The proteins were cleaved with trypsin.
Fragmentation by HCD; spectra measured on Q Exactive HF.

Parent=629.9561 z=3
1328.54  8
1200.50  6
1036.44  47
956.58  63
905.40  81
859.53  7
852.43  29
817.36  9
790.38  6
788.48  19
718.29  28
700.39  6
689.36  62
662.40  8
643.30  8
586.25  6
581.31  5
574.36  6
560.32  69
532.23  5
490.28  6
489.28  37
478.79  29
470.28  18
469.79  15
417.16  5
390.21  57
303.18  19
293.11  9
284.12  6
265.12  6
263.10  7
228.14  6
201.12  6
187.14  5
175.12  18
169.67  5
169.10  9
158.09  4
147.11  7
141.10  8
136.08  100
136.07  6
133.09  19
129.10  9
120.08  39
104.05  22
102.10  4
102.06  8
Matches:
- EREDLFDMYEAVSGAR	near certain, 99%
Modifications: none
Elemental formula: C80H122N22O29S
Error: -0.2 ppm
Matched intensity: 66%
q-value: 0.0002
Observed mass: 1886.846 Da
Residues whose order the peaks leave open: E1-L5, G14-A15
Peak labels: 136.08: immonium Y | 905.40: b7 | 560.32: y6 | 689.36: y7 | 390.21: y4 | 1036.44: b8 | 120.08: immonium F | 489.28: y5 | 852.43: y8 | 104.05: immonium M | 303.18: y3 | 175.12: y1 | 293.11: int. YE | 643.30: b5 | 102.06: a1 | 1328.54: b10 | 263.10: int. FD | 790.38: b6 | 265.12: int. YE-28 | 158.09: y1-17